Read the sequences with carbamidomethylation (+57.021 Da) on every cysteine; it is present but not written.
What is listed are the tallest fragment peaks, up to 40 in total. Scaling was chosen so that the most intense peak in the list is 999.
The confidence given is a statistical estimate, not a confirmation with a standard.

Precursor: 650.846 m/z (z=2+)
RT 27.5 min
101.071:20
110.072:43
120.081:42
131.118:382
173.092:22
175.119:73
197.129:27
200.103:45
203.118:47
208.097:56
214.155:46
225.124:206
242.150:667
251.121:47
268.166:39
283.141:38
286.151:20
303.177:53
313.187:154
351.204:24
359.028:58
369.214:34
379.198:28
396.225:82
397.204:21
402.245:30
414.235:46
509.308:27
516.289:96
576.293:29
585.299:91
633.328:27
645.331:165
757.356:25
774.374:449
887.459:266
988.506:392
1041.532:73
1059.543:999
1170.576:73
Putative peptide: LQATIEENVQR
Confidence: confident, 99%
Runners-up: none found
PTMs: none
Elemental formula: C54H93N17O20
Calculated monoisotopic mass: 1299.6783 Da
Explained intensity: 81%
Bond coverage: 9 of 10
Organism: Cupriavidus necator
Measured neutral mass: 1299.677 Da
Order taken from the database: L1-Q2
Peaks accounted for:
101.071:20 "immonium Q"
110.072:43 "unknown"
120.081:42 "unknown"
131.118:382 "unknown"
173.092:22 "internal AT"
175.119:73 "y1"
197.129:27 "unknown"
200.103:45 "internal QA"
203.118:47 "unknown"
208.097:56 "unknown"
214.155:46 "a2"
225.124:206 "b2-NH3"
242.150:667 "b2"
251.121:47 "unknown"
268.166:39 "unknown"
283.141:38 "unknown"
286.151:20 "y2-NH3"
303.177:53 "y2"
313.187:154 "b3"
351.204:24 "unknown"
359.028:58 "unknown"
369.214:34 "unknown"
379.198:28 "unknown"
396.225:82 "b4-H2O"
397.204:21 "b4-NH3"
402.245:30 "y3"
414.235:46 "b4"
509.308:27 "b5-H2O"
516.289:96 "y4"
576.293:29 "unknown"
585.299:91 "y10-H2O++"
633.328:27 "unknown"
645.331:165 "y5"
757.356:25 "unknown"
774.374:449 "y6"
887.459:266 "y7"
988.506:392 "y8"
1041.532:73 "y9-H2O"
1059.543:999 "y9"
1170.576:73 "y10-NH3"

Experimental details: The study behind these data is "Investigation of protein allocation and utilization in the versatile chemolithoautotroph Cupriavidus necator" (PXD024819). Sample origin: Cupriavidus necator H16. The sample: strain: H16 (DSM 428); genome: GCA_000009285.2; material: whole cells; setting: chemostat steady state; medium: minimal medium, ammonium limitation (fructose carbon source); dilution rate: 0.20 per hour. The digest was prepared with trypsin. Peptides were fragmented with HCD and the spectra were recorded on Q Exactive HF.